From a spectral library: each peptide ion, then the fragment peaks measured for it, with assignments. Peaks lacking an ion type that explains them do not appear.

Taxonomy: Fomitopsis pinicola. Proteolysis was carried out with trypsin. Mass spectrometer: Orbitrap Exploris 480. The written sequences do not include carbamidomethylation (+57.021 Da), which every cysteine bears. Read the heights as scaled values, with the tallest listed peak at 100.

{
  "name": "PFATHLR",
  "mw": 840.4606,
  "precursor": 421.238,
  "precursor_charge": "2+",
  "mass": [120.081,158.092,175.119,217.134,245.128,251.149,288.204,299.179,310.151,316.167,372.712,425.262,509.279,526.311,597.346,726.411,727.393,744.414],
  "height": [55.5,5.4,35.9,73.0,21.3,9.0,11.5,4.8,4.1,7.1,6.1,11.2,6.7,27.3,94.2,4.7,9.2,100.0],
  "label": ["F immonium","y1-NH3","y1","a2","b2","int. HL","y2","y5++","int. ATH","b3","y6++","y3","y4-NH3","y4","y5","y6-H2O","y6-NH3","y6"]
}
Confidence: secure

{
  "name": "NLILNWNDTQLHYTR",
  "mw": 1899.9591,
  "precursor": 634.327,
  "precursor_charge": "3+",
  "mass": [136.076,159.092,175.120,199.180,200.139,211.109,227.176,228.134,276.166,341.219,439.232,576.289,658.813,689.378,772.382,817.432,918.478,1033.523,1147.550],
  "height": [23.4,16.2,10.1,15.3,100.0,6.5,8.7,49.0,12.3,38.8,23.5,26.8,11.5,12.0,9.5,11.5,13.9,14.4,27.8],
  "label": ["Y immonium","W immonium","y1","int. LI-CO","a2","b2-NH3","int. LI","b2","y2","b3","y3","y4","y10-NH3++","y5","y12-NH3++","y6","y7","y8","y9"]
}
Confidence: secure

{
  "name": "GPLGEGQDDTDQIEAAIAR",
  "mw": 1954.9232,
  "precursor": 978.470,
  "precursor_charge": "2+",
  "mass": [127.087,155.081,246.156,268.166,325.185,359.240,501.316,630.359,743.443,871.500,969.485,986.516,1087.574,1202.590,1317.624,1428.656,1445.663,1502.714,1688.769],
  "height": [40.4,100.0,38.8,34.4,28.5,33.9,49.3,42.8,39.0,41.9,28.2,38.5,73.0,53.4,86.8,26.0,30.1,89.1,58.7],
  "label": ["a2","b2","y2","b3","b4","y3","y5","y6","y7","y8","y9-NH3","y9","y10","y11","y12","y13-NH3","y13","y14","y16"]
}
Confidence: secure